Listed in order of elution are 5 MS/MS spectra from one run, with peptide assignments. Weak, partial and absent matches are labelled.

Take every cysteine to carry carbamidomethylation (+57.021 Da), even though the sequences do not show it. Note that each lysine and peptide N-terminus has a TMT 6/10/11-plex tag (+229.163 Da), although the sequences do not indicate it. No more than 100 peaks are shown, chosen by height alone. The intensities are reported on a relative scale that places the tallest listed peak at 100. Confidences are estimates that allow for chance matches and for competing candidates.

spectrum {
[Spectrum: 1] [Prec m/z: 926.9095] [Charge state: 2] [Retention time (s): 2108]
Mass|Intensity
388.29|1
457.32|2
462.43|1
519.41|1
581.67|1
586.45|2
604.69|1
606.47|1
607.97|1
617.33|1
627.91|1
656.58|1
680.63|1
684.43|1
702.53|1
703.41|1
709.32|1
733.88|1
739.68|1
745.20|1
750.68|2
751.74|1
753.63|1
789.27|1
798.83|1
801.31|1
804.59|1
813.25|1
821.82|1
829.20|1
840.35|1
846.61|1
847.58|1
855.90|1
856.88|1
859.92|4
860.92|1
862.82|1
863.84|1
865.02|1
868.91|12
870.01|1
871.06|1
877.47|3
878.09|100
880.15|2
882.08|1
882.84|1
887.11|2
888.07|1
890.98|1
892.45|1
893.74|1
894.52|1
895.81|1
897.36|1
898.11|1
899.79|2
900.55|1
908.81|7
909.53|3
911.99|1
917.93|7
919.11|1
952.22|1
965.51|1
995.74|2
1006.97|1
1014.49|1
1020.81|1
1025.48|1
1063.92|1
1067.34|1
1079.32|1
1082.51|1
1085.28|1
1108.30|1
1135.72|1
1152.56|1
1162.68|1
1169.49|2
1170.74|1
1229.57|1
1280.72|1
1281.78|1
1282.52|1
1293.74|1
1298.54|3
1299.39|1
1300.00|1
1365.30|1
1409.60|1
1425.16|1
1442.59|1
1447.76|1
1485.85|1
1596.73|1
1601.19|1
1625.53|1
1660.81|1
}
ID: TGS(ph)ESSSSAGSSGSLSR, 65%; else T(ph)GSESSSSAGSSGSLSR, 25%
The site of the modification is ambiguous.
Fragment annotation (top candidate): 908.81 is y10 | 878.09 is prec-H3PO4++

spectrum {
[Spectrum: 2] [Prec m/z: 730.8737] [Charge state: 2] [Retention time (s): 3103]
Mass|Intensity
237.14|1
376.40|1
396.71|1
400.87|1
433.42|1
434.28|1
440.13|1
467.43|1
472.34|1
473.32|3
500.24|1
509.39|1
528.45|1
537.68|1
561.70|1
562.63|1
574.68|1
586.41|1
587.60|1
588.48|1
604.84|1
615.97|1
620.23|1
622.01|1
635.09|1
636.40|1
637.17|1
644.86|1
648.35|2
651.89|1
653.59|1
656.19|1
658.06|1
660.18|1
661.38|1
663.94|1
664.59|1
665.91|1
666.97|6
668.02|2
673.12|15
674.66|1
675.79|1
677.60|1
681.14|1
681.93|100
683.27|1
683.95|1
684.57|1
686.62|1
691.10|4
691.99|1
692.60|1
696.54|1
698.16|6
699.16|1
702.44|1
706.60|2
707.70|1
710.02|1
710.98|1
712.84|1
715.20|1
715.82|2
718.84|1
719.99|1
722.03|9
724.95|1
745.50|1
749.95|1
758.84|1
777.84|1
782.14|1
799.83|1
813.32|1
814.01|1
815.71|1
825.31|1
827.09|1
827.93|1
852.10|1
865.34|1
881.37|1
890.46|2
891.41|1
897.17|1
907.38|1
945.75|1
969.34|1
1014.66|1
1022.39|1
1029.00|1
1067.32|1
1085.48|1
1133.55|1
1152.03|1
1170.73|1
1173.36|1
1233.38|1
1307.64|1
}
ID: S(ph)SSLESQGK, 40%; else SSS(ph)LESQGK, 30%; else SS(ph)SLESQGK, 30%
The site of the modification is ambiguous.
Fragment annotation (top candidate): 890.46 is y6 | 473.32 is b3-H3PO4 | 681.93 is prec-H3PO4++ | 722.03 is prec-H2O++ | 891.41 is y6 isotope

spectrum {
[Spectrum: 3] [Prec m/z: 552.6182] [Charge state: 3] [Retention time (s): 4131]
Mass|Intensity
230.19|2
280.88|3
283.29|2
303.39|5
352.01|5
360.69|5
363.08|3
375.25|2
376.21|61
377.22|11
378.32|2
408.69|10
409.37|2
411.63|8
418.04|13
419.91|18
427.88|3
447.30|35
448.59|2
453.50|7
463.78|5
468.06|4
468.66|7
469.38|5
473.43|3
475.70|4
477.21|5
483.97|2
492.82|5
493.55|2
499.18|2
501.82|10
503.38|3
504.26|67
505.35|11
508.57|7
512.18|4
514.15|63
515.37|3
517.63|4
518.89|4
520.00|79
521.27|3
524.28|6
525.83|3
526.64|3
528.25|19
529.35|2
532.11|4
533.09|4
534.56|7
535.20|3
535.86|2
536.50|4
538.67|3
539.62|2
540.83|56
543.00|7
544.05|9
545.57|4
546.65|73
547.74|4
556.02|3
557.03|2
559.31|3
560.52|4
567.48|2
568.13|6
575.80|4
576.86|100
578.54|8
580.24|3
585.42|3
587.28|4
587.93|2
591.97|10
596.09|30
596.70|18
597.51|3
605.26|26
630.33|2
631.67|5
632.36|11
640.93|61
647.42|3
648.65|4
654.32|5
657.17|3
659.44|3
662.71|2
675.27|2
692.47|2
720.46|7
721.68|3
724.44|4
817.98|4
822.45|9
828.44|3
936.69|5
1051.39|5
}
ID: SGLS(ph)PANDTGAK, 55%; else S(ph)GLSPANDTGAK, 45%
The site of the modification is ambiguous.
Fragment annotation (top candidate): 376.21 is y1 | 447.30 is y2 | 504.26 is y3 | 418.04 is y6++ | 501.82 is y8++ | 654.32 is b4 | 822.45 is b6 | 1051.39 is b8 | 576.86 is b9++ | 640.93 is b11++ | 587.28 is y4-H2O | 408.69 is y6-H2O++ | 724.44 is b6-H3PO4 | 419.91 is b7-H3PO4++ | 528.25 is b9-H3PO4++ | 596.09 is b10-H2O++ | 591.97 is b11-H3PO4++ | 605.26 is y4 or b10++ | 520.00 is prec-H3PO4+++ | 546.65 is prec-H2O+++ | 377.22 is y1 isotope | 505.35 is y3 isotope

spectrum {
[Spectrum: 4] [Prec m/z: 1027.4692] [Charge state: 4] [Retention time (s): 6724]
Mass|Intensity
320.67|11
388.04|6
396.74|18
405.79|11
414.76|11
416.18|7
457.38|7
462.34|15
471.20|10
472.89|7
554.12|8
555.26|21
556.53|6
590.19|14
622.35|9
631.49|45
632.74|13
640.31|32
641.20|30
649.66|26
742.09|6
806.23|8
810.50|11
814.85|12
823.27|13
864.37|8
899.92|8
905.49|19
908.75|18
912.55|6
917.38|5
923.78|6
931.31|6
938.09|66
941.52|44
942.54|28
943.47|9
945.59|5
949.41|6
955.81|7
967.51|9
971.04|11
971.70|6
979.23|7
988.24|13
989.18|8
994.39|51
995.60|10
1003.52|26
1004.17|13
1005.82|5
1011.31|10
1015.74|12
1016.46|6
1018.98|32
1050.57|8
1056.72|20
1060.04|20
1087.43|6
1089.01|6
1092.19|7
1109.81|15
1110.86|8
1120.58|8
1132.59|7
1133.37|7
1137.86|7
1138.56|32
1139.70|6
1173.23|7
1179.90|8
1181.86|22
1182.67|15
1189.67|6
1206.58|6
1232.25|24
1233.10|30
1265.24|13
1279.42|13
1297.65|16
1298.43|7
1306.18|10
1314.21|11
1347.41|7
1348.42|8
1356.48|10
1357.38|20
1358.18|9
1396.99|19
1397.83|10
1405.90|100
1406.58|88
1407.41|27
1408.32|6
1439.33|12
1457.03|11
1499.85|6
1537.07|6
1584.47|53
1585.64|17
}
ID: GEHSSTLPASTPSYTSGTSPTS(ph)LSSLEEDSDSSPSRR, 15%; else GEHSSTLPASTPSYTSGTSPTSLS(ph)SLEEDSDSSPSRR, 15%; else GEHSSTLPASTPSYTSGTSPTSLSS(ph)LEEDSDSSPSRR, 15%; else GEHSSTLPASTPSYTSGTS(ph)PTSLSSLEEDSDSSPSRR, 10%
The site of the modification is ambiguous.
Fragment annotation (top candidate): 1015.74 is y18++ | 1181.86 is y22++ | 1232.25 is y23++ | 1405.90 is y26++ | 1499.85 is y28++ | 416.18 is b2 | 640.31 is b4 | 320.67 is b4++ | 414.76 is b6++ | 941.52 is b7 | 471.20 is b7++ | 555.26 is b9++ | 1297.65 is b11 | 649.66 is b11++ | 945.59 is b17++ | 1089.01 is y21-H3PO4++ | 1132.59 is y22-H3PO4++ | 622.35 is b4-H2O | 1109.81 is y20++ or b9 | 942.54 is b7 isotope

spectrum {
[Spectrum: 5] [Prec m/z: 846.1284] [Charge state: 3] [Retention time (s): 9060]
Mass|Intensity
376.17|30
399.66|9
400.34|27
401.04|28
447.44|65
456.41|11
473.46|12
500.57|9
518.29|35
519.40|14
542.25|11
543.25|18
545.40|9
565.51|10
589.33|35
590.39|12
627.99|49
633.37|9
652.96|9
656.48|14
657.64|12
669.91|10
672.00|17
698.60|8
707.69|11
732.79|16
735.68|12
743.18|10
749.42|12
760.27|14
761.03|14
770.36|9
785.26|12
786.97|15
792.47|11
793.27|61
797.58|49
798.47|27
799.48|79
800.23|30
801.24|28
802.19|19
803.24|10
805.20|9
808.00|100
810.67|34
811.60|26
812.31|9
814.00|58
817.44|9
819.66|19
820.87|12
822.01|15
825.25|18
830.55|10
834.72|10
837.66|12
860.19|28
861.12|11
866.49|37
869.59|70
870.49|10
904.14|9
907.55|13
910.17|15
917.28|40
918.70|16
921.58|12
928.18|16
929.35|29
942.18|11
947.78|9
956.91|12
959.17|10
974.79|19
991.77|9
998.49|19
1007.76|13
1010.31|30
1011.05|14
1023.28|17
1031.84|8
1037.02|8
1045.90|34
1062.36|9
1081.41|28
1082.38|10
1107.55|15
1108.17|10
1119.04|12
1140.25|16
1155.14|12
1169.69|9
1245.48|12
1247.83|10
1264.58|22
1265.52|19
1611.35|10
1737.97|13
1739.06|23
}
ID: TLVLSSSPTS(ph)PTQEPLAAAK, 55%; else TLVLSSS(ph)PTSPTQEPLAAAK, 35%; else TLVLSSSPT(ph)SPTQEPLAAAK, 5%
The site of the modification is ambiguous.
Fragment annotation (top candidate): 376.17 is y1 | 447.44 is y2 | 518.29 is y3 | 589.33 is y4 | 799.48 is y6 | 400.34 is y6++ | 627.99 is y10++ | 810.67 is y13++ | 543.25 is b3 | 656.48 is b4 | 830.55 is b6 | 869.59 is b14++ | 1045.90 is b18++ | 1264.58 is b10-H2O | 519.40 is y3 isotope | 590.39 is y4 isotope | 1265.52 is b10-H2O isotope

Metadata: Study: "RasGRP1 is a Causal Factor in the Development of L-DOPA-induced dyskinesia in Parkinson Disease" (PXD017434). Species: Mus musculus. Striatum lysed in RIPA, acetone precipitated, reduced/alkylated, trypsin digested, TMT labelled and pooled; phosphopeptides enriched with Fe-NTA; nanoLC on PepMap C18 (240 min gradient), Orbitrap Fusion SPS-MS3. Sample details: material: striatum; treatment: L-DOPA; extract: phosphopeptide enrichment (Fe-NTA). Peptides were generated by digestion with trypsin. The peptide ions were fragmented by CID; the mass spectrometer was Orbitrap Fusion. Low-resolution MS/MS; allow 0.5 m/z on fragment masses.